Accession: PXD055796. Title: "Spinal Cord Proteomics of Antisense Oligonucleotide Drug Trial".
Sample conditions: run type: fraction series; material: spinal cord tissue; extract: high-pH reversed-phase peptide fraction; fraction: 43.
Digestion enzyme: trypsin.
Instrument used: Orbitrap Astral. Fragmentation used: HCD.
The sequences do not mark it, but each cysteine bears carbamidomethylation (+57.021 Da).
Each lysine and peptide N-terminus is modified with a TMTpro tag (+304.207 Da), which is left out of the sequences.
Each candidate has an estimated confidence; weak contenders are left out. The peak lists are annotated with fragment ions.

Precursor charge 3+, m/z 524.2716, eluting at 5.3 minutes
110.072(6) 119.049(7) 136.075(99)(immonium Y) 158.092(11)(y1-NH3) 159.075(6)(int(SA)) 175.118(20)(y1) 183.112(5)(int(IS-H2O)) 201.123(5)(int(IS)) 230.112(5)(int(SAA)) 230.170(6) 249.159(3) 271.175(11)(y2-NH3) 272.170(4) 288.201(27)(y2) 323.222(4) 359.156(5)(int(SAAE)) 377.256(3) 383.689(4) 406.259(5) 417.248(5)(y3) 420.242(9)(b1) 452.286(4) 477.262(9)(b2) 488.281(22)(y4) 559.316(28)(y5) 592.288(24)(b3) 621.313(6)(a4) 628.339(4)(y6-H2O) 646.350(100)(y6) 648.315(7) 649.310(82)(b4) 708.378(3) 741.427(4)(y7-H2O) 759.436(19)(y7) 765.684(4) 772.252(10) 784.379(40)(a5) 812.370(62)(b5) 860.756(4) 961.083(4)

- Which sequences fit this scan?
  1) DGN(+0.98)GYISAAELR (0.99)